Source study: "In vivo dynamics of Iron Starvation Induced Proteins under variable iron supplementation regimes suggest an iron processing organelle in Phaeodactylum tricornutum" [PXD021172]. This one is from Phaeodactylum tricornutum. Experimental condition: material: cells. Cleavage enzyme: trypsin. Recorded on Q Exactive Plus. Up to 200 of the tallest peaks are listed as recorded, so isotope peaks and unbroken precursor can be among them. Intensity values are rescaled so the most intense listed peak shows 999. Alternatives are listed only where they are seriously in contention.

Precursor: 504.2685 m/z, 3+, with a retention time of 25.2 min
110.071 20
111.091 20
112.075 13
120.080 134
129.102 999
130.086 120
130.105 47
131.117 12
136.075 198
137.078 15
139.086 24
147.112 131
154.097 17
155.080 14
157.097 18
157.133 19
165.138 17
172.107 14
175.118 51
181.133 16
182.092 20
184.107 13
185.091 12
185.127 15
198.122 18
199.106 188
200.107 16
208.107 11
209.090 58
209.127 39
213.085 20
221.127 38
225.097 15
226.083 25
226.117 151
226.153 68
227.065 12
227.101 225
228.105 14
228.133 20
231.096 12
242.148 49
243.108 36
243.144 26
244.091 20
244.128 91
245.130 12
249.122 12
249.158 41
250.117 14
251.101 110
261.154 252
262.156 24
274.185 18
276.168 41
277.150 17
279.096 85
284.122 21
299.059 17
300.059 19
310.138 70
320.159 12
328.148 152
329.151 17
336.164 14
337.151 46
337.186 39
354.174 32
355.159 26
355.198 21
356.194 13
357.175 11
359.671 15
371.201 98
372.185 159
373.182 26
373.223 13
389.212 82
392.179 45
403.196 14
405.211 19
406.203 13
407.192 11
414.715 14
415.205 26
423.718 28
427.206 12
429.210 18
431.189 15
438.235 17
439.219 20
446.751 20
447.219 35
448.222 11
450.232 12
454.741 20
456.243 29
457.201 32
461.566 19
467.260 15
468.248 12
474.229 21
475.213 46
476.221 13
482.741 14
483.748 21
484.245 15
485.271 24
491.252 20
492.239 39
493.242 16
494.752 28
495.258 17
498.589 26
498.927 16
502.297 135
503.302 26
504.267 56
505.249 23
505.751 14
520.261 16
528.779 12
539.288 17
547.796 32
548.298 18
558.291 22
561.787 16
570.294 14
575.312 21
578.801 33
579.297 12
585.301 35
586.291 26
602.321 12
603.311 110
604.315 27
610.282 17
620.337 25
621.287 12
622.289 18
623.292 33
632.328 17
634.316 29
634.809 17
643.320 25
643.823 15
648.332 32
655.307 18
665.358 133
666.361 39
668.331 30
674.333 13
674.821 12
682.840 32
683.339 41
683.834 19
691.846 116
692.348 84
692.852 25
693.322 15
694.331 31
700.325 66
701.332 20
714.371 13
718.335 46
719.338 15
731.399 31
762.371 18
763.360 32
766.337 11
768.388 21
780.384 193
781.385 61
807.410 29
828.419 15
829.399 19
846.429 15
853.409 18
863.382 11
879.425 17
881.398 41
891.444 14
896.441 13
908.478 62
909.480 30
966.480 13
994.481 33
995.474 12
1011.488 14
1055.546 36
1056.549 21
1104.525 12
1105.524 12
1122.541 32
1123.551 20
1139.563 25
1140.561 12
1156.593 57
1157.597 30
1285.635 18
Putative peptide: KPETFKDYLQNK
Match confidence: 99%
Theoretical neutral mass: 1509.7827 Da; Error: +0.6 ppm; Intensity explained: 74%; Cleavages seen: 11 of 11; Protein: NAD(P)-binding domain-containing protein (PTTT1_LOCUS31397, A0A8J9SAC1); Measured neutral mass: 1509.784 Da; Residues the ladder does not order: none
Assigned peaks: {"120.080": "F immonium", "129.102": "y1-18", "130.086": "y1-17", "130.105": "y1-18 M+1", "136.075": "Y immonium", "137.078": "Y immonium M+1", "147.112": "y1", "199.106": "internal PE-28", "200.107": "internal PE-28 M+1", "209.090": "internal PE-18", "209.127": "b2-17", "213.085": "internal ET-18", "221.127": "internal TF-28", "226.153": "b2", "227.101": "internal PE", "228.105": "internal PE M+1", "231.096": "internal ET", "242.148": "internal LQ", "243.108": "internal QN", "243.144": "y2-18", "244.128": "y2-17", "245.130": "y2-17 M+1", "249.122": "internal TF", "249.158": "internal YL-28", "251.101": "internal DY-28", "261.154": "y2", "262.156": "y2 M+1", "276.168": "internal FK", "277.150": "internal YL", "279.096": "internal DY", "310.138": "internal PET-18", "328.148": "internal PET", "329.151": "internal PET M+1", "337.186": "b3-18", "355.198": "b3", "371.201": "y3-18", "372.185": "y3-17", "389.212": "y3", "392.179": "internal DYL", "405.211": "internal YLQ", "407.192": "internal KDY", "414.715": "b7-18(2+)", "415.205": "b7-17(2+)", "423.718": "b7(2+)", "438.235": "b4-18", "439.219": "b4-17", "454.741": "y7(2+)", "456.243": "b4", "461.566": "y11(3+)", "475.213": "internal PETF", "485.271": "y4-17", "492.239": "internal TFKD", "493.242": "internal TFKD M+1", "498.589": "prec-17(3+)", "498.927": "prec-17(3+) M+1", "502.297": "y4", "503.302": "y4 M+1", "504.267": "prec(3+)", "561.787": "b9(2+)", "575.312": "a5", "578.801": "y9(2+)", "579.297": "y9(2+) M+1", "585.301": "b5-18", "603.311": "b5", "604.315": "b5 M+1", "634.316": "y10-18(2+)", "634.809": "y10-17(2+)", "643.320": "y10(2+)", "643.823": "y10(2+) M+1", "648.332": "y5-17", "665.358": "y5", "666.361": "y5 M+1", "674.333": "b11-17(2+)", "682.840": "b11(2+)", "683.339": "y11-17(2+)", "691.846": "y11(2+)", "692.348": "y11(2+) M+1", "692.852": "y11(2+) M+2", "714.371": "b6-17", "718.335": "internal PETFKD", "719.338": "internal PETFKD M+1", "731.399": "b6", "762.371": "y6-18", "763.360": "y6-17", "780.384": "y6", "781.385": "y6 M+1", "828.419": "b7-18", "829.399": "b7-17", "846.429": "b7", "891.444": "y7-17", "908.478": "y7", "909.480": "y7 M+1", "1055.546": "y8", "1056.549": "y8 M+1", "1139.563": "y9-17", "1140.561": "y9-17 M+1", "1156.593": "y9", "1157.597": "y9 M+1", "1285.635": "y10"}